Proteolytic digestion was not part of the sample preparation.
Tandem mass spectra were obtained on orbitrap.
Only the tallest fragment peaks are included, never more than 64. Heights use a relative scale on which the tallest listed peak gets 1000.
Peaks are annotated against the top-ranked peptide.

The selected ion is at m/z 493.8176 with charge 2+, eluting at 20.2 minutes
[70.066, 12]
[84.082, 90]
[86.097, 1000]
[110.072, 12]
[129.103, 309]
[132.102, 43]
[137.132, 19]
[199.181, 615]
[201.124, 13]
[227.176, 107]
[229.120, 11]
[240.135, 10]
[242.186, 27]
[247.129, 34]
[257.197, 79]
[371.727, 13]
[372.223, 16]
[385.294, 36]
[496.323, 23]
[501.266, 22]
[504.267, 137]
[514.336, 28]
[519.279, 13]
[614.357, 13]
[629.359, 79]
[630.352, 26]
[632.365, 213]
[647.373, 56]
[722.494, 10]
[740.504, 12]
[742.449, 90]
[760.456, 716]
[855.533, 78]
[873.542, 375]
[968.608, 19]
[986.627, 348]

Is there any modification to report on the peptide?
No, nothing to report.

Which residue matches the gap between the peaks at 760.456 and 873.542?
Peak-to-peak difference 113.086; matches leucine or isoleucine (L/I), residue mass 113.084.

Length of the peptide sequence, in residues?
Residue count: 8.

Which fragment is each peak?
y1 = 132.102, y2 = 247.129, y4 = 504.267, y5 = 632.365, y6 = 760.456, y7 = 873.542, b2 = 227.176, b4++ = 242.186, b6 = 740.504, b7 = 855.533, y2-H2O = 229.120, y5-H2O = 614.357, y6-H2O = 742.449, y6-H2O++ = 371.727, y6-NH3++ = 372.223, b6-H2O = 722.494, a2 = 199.181, precursor = 986.627, int(KK) = 257.197, int(KKK) = 385.294, int(KKED) = 501.266, int(KKKE) = 514.336, K-NH3 immonium = 84.082, L/I immonium = 86.097

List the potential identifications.
IIKKKEDL [almost certain, 99%]

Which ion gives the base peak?
m/z 86.097: L/I immonium, the immonium ion of leucine or isoleucine.